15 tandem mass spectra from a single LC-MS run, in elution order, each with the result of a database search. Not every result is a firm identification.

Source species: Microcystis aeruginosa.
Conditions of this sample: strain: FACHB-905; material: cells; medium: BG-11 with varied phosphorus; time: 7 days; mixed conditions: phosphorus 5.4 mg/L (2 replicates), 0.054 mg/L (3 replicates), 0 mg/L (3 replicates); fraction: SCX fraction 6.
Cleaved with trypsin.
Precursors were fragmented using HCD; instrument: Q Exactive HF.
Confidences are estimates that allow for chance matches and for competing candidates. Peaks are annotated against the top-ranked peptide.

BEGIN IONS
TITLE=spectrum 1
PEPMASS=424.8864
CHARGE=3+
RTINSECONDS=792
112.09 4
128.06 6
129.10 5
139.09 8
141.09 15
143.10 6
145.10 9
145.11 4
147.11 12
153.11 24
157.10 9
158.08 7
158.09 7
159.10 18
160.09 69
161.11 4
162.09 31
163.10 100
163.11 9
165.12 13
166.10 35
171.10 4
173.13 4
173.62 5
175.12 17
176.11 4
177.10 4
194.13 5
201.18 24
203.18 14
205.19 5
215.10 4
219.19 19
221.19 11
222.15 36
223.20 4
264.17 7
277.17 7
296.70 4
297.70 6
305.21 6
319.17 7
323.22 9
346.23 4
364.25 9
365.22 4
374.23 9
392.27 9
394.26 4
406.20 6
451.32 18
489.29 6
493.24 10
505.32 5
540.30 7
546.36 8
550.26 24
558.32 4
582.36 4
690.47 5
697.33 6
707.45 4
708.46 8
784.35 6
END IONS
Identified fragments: y1 +R at 175.12, y3 +GS at 319.17, y3^2 at 160.09, y4 +S at 406.20, y5 +S at 493.24, y6 +G at 550.26, y7 +F at 697.33, y8 +S at 784.35, b2 +[iTRAQ8plex]-SP at 489.29, y1-NH3 at 158.09, b3-H2O at 558.32, a1 at 364.25, imm(R-NH3) at 112.09
Suggested sequence: [iTRAQ8plex]-SPSFGSSGSR 95%
Mods: an iTRAQ 8-plex tag on the N-terminus
Formula: C46[13C]7H85N16[15N]O19

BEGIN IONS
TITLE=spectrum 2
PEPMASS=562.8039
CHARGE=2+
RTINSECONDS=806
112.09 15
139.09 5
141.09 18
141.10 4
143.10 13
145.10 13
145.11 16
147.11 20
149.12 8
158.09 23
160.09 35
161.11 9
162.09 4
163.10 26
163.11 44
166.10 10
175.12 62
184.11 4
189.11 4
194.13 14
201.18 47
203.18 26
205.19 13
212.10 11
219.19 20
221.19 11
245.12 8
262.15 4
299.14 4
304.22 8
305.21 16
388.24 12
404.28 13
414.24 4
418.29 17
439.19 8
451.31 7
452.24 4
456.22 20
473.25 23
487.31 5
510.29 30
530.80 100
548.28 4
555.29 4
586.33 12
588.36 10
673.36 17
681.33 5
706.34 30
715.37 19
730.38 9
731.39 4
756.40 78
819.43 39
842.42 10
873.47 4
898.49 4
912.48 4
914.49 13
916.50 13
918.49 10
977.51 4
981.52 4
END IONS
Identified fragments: y1 +R at 175.12, y2 +S at 262.15, y4 +PN at 473.25, y5 +L at 586.33, y6 +S at 673.36, b1 +[iTRAQ8plex]-M[Oxidation] at 452.24, y1-NH3 at 158.09, y2-NH3 at 245.12, y4-NH3 at 456.22, parent-CH4SO^2 at 530.80, imm(R-NH3) at 112.09
Suggested sequence: [iTRAQ8plex]-M[Oxidation]SLPNSR 85% / anything else 15%
Mods: an iTRAQ 8-plex tag on the N-terminus and oxidation on M1
Formula: C39[13C]7H81N14[15N]O15S

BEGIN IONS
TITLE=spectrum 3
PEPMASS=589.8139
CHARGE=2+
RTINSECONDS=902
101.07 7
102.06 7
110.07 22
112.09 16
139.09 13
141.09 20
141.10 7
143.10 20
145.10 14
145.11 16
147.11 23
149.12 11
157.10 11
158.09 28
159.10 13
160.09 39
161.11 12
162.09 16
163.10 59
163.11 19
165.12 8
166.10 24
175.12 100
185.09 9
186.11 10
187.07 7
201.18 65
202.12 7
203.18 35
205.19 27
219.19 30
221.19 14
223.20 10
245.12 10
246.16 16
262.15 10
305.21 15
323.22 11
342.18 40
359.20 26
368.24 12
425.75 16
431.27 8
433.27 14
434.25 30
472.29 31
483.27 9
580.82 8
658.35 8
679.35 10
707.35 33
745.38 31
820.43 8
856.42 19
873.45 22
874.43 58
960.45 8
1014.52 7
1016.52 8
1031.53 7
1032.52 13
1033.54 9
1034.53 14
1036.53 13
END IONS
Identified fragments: y1 +R at 175.12, y2 +S at 262.15, y3 +P at 359.20, y4 +I at 472.29, y6 +GE at 658.35, y7 +S at 745.38, b1 +[iTRAQ8plex]-E at 434.25, b4 +SGE at 707.35, b5 +I at 820.43, y1-NH3 at 158.09, y2-NH3 at 245.12, y3-NH3 at 342.18, a4 at 679.35, parent-H2O^2 at 580.82, imm(E) at 102.06, imm(R-NH3) at 112.09
Suggested sequence: [iTRAQ8plex]-ESGEIPSR 85% / anything else 15%
Mods: an iTRAQ 8-plex tag on the N-terminus
Formula: C42[13C]7H83N14[15N]O18

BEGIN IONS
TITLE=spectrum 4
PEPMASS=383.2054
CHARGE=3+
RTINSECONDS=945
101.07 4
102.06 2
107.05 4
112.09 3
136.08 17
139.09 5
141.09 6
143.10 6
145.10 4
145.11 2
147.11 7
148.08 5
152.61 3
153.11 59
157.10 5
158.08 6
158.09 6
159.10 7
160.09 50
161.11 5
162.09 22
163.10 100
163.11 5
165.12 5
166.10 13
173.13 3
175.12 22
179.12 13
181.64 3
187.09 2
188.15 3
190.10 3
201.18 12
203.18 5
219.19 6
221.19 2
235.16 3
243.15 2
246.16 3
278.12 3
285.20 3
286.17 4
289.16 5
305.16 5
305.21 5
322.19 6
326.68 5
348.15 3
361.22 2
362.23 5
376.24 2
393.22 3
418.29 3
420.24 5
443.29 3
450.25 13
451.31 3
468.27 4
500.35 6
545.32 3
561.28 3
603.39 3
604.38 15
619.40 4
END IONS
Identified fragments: y1 +R at 175.12, y2 +F at 322.19, y3 +A at 393.22, y4 +G at 450.25, b1 +[iTRAQ8plex]-Y at 468.27, y1-NH3 at 158.09, y2-NH3 at 305.16, y5-H2O at 561.28, imm(E) at 102.06, imm(R-NH3) at 112.09, imm(Y) at 136.08, intact tag at 305.21
Suggested sequence: [iTRAQ8plex]-YTEGAFR 85% / anything else 15%
Mods: an iTRAQ 8-plex tag on the N-terminus
Formula: C45[13C]7H78N13[15N]O15

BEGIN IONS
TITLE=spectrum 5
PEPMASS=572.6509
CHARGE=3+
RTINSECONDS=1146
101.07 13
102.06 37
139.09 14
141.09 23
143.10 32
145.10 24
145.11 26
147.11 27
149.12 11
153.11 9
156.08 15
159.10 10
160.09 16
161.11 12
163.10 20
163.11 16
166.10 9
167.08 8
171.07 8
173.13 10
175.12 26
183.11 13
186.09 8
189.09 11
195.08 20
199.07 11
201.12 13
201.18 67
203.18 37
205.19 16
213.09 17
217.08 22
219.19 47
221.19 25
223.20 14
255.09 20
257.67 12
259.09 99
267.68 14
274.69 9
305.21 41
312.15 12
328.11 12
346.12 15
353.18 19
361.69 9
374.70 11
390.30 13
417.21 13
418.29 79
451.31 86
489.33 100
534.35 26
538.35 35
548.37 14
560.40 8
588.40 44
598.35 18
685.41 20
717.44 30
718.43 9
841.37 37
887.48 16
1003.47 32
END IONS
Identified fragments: y1 +K[iTRAQ8plex] at 451.31, y2 +M[Oxidation] at 598.35, b1 +[iTRAQ8plex]-I at 418.29, b2 +A at 489.33, b3 +V at 588.40, b4 +E at 717.44, y2-CH4SO at 534.35, a1 at 390.30, int. ETD-H2O at 328.11, int. ETD at 346.12, imm(Q) at 101.07, imm(E) at 102.06, intact tag at 305.21
Suggested sequence: [iTRAQ8plex]-IAVETDGQM[Oxidation]K[iTRAQ8plex] 75% / anything else 25%

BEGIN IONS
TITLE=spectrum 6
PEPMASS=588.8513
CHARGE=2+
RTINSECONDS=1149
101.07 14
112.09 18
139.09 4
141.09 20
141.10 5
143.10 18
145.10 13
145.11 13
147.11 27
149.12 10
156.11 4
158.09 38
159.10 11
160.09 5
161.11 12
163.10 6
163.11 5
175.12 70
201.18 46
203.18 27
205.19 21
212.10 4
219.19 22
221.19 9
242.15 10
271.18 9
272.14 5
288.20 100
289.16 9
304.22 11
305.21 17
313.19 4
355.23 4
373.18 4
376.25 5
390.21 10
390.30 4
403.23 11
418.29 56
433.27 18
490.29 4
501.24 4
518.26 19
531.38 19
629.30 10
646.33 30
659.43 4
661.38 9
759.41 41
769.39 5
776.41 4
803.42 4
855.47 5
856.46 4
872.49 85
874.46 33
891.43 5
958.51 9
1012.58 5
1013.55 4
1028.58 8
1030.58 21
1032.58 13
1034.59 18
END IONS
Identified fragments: y1 +R at 175.12, y3 +GG at 289.16, y4 +T at 390.21, y5 +Q at 518.26, y6 +Q at 646.33, y7 +L at 759.41, b1 +[iTRAQ8plex]-L at 418.29, b2 +L at 531.38, b3 +Q at 659.43, y1-NH3 at 158.09, y3-NH3 at 272.14, y4-NH3 at 373.18, y5-NH3 at 501.24, y6-NH3 at 629.30, a1 at 390.30, imm(Q) at 101.07, imm(R-NH3) at 112.09
Suggested sequence: [iTRAQ8plex]-LLQQTGGR 90%
Mods: an iTRAQ 8-plex tag on the N-terminus
Formula: C43[13C]7H89N16[15N]O15

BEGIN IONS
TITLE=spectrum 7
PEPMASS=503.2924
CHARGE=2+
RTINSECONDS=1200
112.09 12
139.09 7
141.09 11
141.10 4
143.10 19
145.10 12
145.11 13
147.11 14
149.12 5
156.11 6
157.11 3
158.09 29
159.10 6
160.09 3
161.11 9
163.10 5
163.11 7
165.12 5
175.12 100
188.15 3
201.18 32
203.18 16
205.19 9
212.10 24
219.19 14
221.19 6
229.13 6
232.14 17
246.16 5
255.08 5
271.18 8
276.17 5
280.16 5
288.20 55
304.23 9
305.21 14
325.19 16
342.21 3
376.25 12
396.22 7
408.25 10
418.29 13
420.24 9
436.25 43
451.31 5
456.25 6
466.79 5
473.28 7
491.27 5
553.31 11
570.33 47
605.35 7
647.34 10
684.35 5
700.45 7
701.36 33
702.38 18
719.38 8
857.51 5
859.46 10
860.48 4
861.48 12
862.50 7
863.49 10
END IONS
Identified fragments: -
Suggested sequence: no reliable match

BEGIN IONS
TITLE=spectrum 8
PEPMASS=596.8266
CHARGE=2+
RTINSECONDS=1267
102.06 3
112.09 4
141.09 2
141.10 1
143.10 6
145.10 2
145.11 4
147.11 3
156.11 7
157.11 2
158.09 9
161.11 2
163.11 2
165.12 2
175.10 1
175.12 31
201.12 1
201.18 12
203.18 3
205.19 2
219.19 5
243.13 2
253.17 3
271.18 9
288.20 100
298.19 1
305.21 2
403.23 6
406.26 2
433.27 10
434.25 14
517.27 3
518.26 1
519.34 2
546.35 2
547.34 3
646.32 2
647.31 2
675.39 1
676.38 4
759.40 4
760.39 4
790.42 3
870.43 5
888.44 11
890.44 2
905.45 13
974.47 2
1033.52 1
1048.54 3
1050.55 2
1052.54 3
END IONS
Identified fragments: y1 +R at 175.12, y2 +L at 288.20, y3 +D at 403.23, y4 +N at 517.27, y5 +E at 646.32, y6 +L at 759.40, b1 +[iTRAQ8plex]-E at 434.25, b2 +L at 547.34, b3 +E at 676.38, b4 +N at 790.42, b5 +D at 905.45, y1-H2O at 157.11, y1-NH3 at 158.09, y2-NH3 at 271.18, a1 at 406.26, int. LE at 243.13, imm(E) at 102.06, imm(R-NH3) at 112.09, intact tag at 305.21
Suggested sequence: [iTRAQ8plex]-ELENDLR 70% / anything else 30%

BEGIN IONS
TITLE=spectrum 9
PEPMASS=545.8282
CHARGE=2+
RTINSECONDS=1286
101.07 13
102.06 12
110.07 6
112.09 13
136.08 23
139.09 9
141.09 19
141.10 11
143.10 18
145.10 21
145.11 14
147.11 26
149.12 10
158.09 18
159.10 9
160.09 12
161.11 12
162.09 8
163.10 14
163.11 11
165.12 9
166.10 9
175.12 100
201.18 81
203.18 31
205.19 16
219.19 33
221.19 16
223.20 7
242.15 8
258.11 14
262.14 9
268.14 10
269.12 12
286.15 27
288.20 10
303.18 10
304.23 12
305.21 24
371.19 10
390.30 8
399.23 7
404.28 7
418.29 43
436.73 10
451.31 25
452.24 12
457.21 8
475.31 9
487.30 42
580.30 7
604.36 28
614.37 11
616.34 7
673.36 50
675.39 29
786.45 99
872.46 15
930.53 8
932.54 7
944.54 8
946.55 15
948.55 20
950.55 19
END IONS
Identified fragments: y1 +R at 175.12, y2 +Q at 303.18, y4 +AL at 487.30, y5 +E at 616.34, y6 +G at 673.36, b1 +[iTRAQ8plex]-L at 418.29, b2 +G at 475.31, b3 +E at 604.36, b4 +A at 675.39, y1-NH3 at 158.09, y2-NH3 at 286.15, y3-NH3 at 399.23, a1 at 390.30, int. GEA at 258.11, int. GEAL at 371.19, imm(Q) at 101.07, imm(E) at 102.06, imm(R-NH3) at 112.09, intact tag at 305.21
Suggested sequence: [iTRAQ8plex]-LGEALQR 85% / anything else 15%
Mods: an iTRAQ 8-plex tag on the N-terminus
Formula: C40[13C]7H83N14[15N]O14

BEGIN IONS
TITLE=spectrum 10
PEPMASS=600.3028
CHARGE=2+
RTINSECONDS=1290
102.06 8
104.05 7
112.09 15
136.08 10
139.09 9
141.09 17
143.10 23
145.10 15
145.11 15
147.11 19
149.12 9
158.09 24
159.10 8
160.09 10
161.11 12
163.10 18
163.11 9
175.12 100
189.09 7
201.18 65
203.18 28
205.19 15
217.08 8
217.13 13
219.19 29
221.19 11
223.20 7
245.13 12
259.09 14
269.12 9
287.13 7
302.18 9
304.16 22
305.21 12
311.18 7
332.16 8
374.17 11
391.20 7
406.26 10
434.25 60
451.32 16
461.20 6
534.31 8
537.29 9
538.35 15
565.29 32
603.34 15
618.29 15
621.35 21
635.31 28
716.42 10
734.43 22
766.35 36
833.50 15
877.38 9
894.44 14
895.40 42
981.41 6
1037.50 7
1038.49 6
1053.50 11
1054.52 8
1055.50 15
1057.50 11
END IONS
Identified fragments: y1 +R at 175.12, y2 +E at 304.16, y3 +S at 391.20, y5 +PF at 635.31, y6 +M at 766.35, b1 +[iTRAQ8plex]-E at 434.25, b2 +M at 565.29, y1-NH3 at 158.09, y2-NH3 at 287.13, y3-NH3 at 374.17, y5-NH3 at 618.29, a1 at 406.26, a2 at 537.29, int. PFS at 332.16, int. PFSE at 461.20, imm(E) at 102.06, imm(M) at 104.05, imm(R-NH3) at 112.09
Suggested sequence: [iTRAQ8plex]-EMPFSER 70% / anything else 30%

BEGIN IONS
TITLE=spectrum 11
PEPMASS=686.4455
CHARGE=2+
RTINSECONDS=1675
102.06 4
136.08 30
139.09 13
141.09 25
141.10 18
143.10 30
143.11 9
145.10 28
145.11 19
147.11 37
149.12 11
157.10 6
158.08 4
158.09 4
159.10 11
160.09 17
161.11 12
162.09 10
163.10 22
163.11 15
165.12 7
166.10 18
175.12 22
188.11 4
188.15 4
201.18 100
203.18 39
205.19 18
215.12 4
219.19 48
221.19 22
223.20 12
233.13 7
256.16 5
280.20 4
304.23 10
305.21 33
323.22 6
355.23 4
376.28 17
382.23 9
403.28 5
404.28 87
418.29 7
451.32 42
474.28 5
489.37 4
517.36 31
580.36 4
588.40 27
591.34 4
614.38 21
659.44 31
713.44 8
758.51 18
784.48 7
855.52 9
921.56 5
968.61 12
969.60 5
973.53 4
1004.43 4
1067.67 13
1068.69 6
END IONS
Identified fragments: y1 +K[iTRAQ8plex] at 451.32, y2 +Y at 614.38, y5 +GLA at 855.52, y6 +L at 968.61, b1 +[iTRAQ8plex]-V at 404.28, b2 +L at 517.36, b5 +GLA at 758.51, b6 +Y at 921.56, a1 at 376.28, a2 at 489.37, int. LGLA at 355.23, imm(Y) at 136.08, intact tag at 305.21
Suggested sequence: [iTRAQ8plex]-VLGLAYK[iTRAQ8plex] 40% / anything else 60%

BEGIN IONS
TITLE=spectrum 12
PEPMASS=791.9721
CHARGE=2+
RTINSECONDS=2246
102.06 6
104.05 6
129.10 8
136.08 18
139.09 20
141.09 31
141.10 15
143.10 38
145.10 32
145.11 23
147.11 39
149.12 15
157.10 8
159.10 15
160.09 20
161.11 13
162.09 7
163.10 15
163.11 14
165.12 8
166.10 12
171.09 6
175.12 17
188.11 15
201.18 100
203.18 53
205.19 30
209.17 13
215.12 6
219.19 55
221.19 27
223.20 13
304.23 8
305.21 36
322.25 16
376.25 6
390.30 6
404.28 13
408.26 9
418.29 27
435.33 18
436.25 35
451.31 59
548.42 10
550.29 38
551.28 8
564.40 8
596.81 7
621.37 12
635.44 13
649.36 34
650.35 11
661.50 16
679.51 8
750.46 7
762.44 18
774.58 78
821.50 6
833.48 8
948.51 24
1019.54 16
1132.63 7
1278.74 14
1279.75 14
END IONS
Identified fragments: -
Suggested sequence: no reliable match

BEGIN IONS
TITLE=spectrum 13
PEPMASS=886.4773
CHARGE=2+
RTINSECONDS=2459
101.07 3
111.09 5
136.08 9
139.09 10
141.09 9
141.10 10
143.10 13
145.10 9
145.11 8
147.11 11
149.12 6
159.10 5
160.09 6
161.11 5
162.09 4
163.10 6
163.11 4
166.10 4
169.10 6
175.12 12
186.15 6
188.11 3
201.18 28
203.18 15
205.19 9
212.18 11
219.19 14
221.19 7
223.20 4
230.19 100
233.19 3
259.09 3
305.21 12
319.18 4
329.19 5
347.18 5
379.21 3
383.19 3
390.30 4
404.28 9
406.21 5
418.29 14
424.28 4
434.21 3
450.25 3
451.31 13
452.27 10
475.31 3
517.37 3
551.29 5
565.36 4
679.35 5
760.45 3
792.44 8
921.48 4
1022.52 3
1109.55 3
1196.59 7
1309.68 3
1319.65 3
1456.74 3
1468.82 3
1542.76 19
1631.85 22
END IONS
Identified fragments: -
Suggested sequence: no confident match

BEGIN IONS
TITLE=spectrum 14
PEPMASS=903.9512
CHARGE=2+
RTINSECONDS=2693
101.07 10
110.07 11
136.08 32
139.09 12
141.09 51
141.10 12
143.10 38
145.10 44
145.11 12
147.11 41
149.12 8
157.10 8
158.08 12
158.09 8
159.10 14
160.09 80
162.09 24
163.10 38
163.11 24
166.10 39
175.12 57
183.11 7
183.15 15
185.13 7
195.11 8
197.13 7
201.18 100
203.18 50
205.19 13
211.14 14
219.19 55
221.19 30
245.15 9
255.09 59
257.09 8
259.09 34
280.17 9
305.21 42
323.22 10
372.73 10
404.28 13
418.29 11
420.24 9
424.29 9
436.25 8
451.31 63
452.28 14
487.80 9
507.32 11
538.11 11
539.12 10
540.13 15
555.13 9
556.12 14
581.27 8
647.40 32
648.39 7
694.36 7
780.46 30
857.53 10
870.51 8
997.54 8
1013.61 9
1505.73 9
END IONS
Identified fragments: -
Suggested sequence: no peptide assigned

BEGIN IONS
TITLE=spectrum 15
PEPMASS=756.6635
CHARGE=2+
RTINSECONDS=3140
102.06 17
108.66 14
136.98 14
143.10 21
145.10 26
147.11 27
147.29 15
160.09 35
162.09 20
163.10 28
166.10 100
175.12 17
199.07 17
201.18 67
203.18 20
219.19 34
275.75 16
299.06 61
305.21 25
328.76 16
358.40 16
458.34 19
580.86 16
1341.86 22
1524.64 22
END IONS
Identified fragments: -
Suggested sequence: unidentified